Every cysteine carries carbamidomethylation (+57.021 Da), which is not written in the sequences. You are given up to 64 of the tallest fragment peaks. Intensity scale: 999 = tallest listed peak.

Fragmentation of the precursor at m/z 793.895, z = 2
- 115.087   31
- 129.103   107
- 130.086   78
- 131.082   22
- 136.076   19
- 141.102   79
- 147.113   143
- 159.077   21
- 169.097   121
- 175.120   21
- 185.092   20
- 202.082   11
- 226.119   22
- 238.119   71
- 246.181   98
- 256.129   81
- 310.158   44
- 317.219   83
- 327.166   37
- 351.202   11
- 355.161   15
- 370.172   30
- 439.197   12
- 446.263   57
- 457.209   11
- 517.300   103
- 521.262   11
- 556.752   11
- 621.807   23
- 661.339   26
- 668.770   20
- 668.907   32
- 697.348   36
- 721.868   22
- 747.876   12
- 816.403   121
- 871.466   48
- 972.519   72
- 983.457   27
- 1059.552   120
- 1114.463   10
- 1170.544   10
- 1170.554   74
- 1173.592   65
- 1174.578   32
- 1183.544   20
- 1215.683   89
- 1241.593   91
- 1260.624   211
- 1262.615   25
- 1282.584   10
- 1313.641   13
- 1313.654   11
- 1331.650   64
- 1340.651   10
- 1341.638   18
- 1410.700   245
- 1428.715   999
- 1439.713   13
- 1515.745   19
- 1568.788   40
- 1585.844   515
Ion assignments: y1 +K at 147.11, y2 +V at 246.18, y3 +A at 317.22, y4 +E at 446.26, y5 +A at 517.30, y6 +K[Biotin] at 871.47, y7 +T at 972.52, y8 +S at 1059.55, y9 +N at 1173.59, y10 +S at 1260.62, y12 +PA at 1428.72, y13 +S at 1515.75, b2 +AS at 159.08, b3 +P at 256.13, b4 +A at 327.17, y1-H2O at 129.10, y1-NH3 at 130.09, y10-H2O++ at 621.81, y11-H2O at 1313.65, y12-H2O at 1410.70, b3-H2O at 238.12, a2 at 131.08, internal PA-CO at 141.10, internal PA at 169.10, internal SP at 185.09, internal SN at 202.08, internal PASN at 370.17
Sequence: ASPASNSTK[Biotin]AEAVK [strong]
Mods: biotinylation on K9
Molecular formula: C66H111N19O24S
Monoisotopic mass: 1585.7770 Da
Explained intensity: 66%
Bonds covered: 13 of 13
Source protein: P25-alpha (Tb04.2H8.1370, D6XFL0)
Residues: 89-102
Species: Trypanosoma brucei
Order not shown by the fragments: none

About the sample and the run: The analysed material came from Trypanosoma brucei. Experimental condition: material: cells; time: bloodstream form. The protease used was trypsin. MS instrument: Q Exactive. The software merged each recognised isotope cluster into one peak at charge 1.